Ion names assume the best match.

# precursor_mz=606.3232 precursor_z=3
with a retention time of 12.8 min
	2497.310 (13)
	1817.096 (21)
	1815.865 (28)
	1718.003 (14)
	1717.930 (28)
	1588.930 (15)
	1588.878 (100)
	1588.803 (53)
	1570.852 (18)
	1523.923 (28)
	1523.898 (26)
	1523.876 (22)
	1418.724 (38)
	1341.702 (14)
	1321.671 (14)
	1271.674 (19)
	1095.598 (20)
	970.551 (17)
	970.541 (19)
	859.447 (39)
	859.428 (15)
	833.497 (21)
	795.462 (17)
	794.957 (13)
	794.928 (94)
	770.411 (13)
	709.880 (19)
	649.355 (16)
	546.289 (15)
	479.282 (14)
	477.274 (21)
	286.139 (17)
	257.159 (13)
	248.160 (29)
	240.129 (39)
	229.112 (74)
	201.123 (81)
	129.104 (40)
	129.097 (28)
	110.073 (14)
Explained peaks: 110.073 = immonium H; 201.123 = a2; 229.112 = b2; 248.160 = y2; 257.159 = int. QK; 286.139 = b3; 477.274 = y4; 649.355 = y6; 709.880 = y13(2+); 794.928 = y15(2+); 833.497 = y8; 859.447 = y16(2+); 970.541 = y9; 1271.674 = y12; 1418.724 = y13; 1570.852 = y15-H2O; 1588.803 = y15; 1717.930 = y16
Shortlist:
1. VEGLM[+15.9949]TTVHAITATQKT (99%)
Modifications: oxidation on M5; Error: +4.2 ppm; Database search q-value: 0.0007; Taxon: Homo sapiens; Residues whose order the peaks leave open: T6-V8, A10-I11, T12-A13, T14-Q15, K16-T17

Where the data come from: Derived from Homo sapiens. HLA-DQ affinity purification with SPVL3 antibody from cell pellets, acid elution, offline C18 RP-HPLC fractionation at pH 2 (2-min fractions), with iRT peptides added; nanoLC C18 gradient, TripleTOF 5600, positive mode IDA with CID. No enzymatic digestion preceded the measurement of these peptides. Tandem mass spectra were obtained on TripleTOF 5600.